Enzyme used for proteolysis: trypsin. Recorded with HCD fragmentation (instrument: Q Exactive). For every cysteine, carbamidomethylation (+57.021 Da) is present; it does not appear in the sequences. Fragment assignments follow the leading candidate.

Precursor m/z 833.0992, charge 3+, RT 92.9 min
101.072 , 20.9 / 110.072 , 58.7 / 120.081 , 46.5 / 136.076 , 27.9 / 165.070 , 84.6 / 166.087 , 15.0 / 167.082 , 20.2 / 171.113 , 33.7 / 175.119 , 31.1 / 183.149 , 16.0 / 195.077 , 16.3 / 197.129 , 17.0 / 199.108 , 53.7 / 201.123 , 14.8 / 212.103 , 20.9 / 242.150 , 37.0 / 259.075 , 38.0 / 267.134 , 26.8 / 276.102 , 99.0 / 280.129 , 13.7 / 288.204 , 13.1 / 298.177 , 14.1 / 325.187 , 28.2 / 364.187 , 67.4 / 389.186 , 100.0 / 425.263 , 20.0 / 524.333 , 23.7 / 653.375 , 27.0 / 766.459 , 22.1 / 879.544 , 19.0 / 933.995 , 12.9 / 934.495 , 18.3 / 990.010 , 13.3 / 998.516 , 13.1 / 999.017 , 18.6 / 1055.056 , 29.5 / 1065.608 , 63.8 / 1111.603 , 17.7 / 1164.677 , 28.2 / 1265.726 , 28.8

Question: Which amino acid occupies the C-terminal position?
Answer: Residue: arginine (R).

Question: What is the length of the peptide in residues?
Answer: Its length is 21 residues.

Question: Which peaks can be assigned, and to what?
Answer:
b3: 389.186
b2: 276.102
y9: 1065.608
H immonium: 110.072
F immonium: 120.081
b2-NH3: 259.075
internal QL: 242.150
y1: 175.119
y18 2+: 1055.056
y11: 1265.726
y10: 1164.677
b3-CH4SO: 325.187
y5: 653.375
y4: 524.333
y6: 766.459
b2-CH4SO: 212.103
Q immonium: 101.072
y3: 425.263
y7: 879.544
y17 2+ isotope: 999.017
y16 2+ isotope: 934.495
y19 2+: 1111.603
internal TV: 201.123
y17-NH3 2+: 990.010
y17 2+: 998.516
y2: 288.204
y16 2+: 933.995

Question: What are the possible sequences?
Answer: M(+15.99)QLLETEFSHTVGELIEVHLR - almost certain, 99%